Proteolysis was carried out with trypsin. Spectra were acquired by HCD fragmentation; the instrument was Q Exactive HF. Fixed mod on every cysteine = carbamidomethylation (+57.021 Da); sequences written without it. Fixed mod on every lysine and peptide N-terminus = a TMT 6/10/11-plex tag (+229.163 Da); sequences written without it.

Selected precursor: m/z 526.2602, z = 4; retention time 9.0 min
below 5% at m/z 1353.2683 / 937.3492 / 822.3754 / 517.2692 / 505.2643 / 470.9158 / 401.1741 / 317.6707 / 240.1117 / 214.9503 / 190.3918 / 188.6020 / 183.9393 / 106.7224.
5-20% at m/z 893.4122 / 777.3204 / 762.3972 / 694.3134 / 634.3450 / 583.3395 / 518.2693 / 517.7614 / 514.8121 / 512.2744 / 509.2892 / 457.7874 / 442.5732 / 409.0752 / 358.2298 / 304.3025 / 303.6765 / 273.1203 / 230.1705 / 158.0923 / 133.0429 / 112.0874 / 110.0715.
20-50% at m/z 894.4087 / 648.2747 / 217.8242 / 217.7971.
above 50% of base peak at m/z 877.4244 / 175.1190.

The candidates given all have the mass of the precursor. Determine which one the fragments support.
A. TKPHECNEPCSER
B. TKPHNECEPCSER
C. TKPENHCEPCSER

Answer: C

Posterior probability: 99%
Identified fragments:
175.1190 → y1
648.2747 → y5
110.0715 → Imm-H
230.1705 → intact tag
514.8121 → b5^2
583.3395 → b6^2
112.0874 → Imm-R-NH3
158.0923 → y1-NH3
442.5732 → b7^3
777.3204 → y6
457.7874 → b4^2
133.0429 → Imm-C(cam)
937.3492 → y7